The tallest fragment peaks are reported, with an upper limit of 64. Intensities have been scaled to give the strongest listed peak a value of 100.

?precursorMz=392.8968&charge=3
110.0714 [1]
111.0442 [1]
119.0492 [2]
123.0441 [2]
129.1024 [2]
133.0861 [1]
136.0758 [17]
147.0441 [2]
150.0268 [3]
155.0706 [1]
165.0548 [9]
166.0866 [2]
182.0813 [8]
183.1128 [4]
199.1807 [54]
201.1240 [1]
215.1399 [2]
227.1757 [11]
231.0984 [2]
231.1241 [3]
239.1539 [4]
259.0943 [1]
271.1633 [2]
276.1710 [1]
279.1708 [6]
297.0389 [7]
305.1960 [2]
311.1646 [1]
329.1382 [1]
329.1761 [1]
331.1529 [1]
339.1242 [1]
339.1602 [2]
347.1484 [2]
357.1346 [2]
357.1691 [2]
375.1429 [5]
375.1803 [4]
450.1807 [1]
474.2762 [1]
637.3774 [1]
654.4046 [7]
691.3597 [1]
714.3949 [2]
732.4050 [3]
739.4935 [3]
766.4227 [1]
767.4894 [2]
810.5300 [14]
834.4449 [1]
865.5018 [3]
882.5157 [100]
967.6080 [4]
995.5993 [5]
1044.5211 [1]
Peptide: VERRILDLY
Posterior probability: 99%
Mods: none
Formula: C53H89N15O15
Monoisotopic mass: 1175.6663 Da
Precursor mass error: +2.0 ppm
Bonds covered: 5 of 8
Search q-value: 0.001
Protein: Lysine-specific demethylase 5C (KDM5C, P41229)
Taxon: Homo sapiens
Order taken from the database: V1-R4
Fragment assignments:
110.0714 [1] (?)
111.0442 [1] (?)
119.0492 [2] (?)
123.0441 [2] (?)
129.1024 [2] (?)
133.0861 [1] (?)
136.0758 [17] (Y immonium)
147.0441 [2] (?)
150.0268 [3] (?)
155.0706 [1] (?)
165.0548 [9] (?)
166.0866 [2] (?)
182.0813 [8] (y1)
183.1128 [4] (?)
199.1807 [54] (IL-CO internal)
201.1240 [1] (a2)
215.1399 [2] (?)
227.1757 [11] (IL internal)
231.0984 [2] (?)
231.1241 [3] (?)
239.1539 [4] (?)
259.0943 [1] (?)
271.1633 [2] (b4++)
276.1710 [1] (?)
279.1708 [6] (?)
297.0389 [7] (?)
305.1960 [2] (?)
311.1646 [1] (?)
329.1382 [1] (?)
329.1761 [1] (?)
331.1529 [1] (?)
339.1242 [1] (?)
339.1602 [2] (?)
347.1484 [2] (?)
357.1346 [2] (?)
357.1691 [2] (?)
375.1429 [5] (?)
375.1803 [4] (?)
450.1807 [1] (?)
474.2762 [1] (?)
637.3774 [1] (b5-NH3)
654.4046 [7] (b5)
691.3597 [1] (?)
714.3949 [2] (?)
732.4050 [3] (?)
739.4935 [3] (a6)
766.4227 [1] (?)
767.4894 [2] (b6)
810.5300 [14] (?)
834.4449 [1] (?)
865.5018 [3] (?)
882.5157 [100] (b7)
967.6080 [4] (a8)
995.5993 [5] (b8)
1044.5211 [1] (?)

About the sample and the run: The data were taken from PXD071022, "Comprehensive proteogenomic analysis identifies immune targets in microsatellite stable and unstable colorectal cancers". The sample was obtained from Homo sapiens. Conditions of this sample: material: primary tumor tissue (large intestine); clinical group: colorectal adenocarcinoma; extract: HLA class I peptides (W6/32 immunoprecipitation). Was there a digestion step? No, the peptides were measured without protease treatment. Recorded on Orbitrap Ascend.